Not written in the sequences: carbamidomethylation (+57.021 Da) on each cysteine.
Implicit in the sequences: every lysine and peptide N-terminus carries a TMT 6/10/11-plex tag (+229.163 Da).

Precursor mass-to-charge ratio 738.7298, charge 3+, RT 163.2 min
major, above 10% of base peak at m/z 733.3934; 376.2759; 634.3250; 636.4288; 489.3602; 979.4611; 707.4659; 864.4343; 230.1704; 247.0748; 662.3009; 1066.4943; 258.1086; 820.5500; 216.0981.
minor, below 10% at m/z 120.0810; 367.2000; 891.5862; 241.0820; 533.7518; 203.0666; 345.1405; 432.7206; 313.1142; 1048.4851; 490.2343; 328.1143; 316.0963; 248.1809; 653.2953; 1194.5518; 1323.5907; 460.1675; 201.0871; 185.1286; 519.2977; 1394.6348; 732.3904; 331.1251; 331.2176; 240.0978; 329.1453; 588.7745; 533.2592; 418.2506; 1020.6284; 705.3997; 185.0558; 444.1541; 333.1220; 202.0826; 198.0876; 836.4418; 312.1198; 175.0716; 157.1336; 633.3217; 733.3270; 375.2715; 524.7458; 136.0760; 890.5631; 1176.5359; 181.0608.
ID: TSTDVMDSQEALAFLK
P(correct): 0.99
Alternatives: none in contention
Molecular formula: C91[13C]8H162N20[15N]2O32S; Organism: Homo sapiens; Order taken from the database: none
Assignments:
- 376.2759: y1
- 489.3602: y2
- 636.4288: y3
- 707.4659: y4
- 820.5500: y5
- 891.5862: y6
- 1020.6284: y7
- 331.2176: b1
- 418.2506: b2
- 519.2977: b3
- 634.3250: b4
- 733.3934: b5
- 864.4343: b6
- 979.4611: b7
- 1066.4943: b8
- 1194.5518: b9
- 1323.5907: b10
- 1394.6348: b11
- 732.3904: y11-H2O(2+)
- 1048.4851: b8-H2O
- 1176.5359: b9-H2O
- 705.3997: a5
- 836.4418: a6
- 157.1336: internal AL-CO
- 175.0716: internal DS-CO
- 185.0558: internal DS-H2O
- 185.1286: internal AL
- 198.0876: internal SQ-H2O
- 201.0871: internal EA
- 203.0666: internal DS
- 216.0981: internal SQ
- 240.0978: internal QE-H2O
- 247.0748: internal MD
- 258.1086: internal QE
- 313.1142: internal DSQ-H2O
- 329.1453: internal QEA
- 331.1251: internal DSQ
- 345.1405: internal SQE
- 460.1675: internal DSQE
- 120.0810: imm(F)
- 230.1704: intact tag

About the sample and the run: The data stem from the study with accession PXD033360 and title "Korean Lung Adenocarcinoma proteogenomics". The biological material was derived from Homo sapiens. Sample details: material: lung tissue; clinical group: never-smoker lung adenocarcinoma without EGFR or ALK alteration; extract: tryptic peptides, high-pH reversed-phase fraction, global proteome; fraction: 10. The protease used was trypsin. Precursors were fragmented using HCD; instrument: Q Exactive.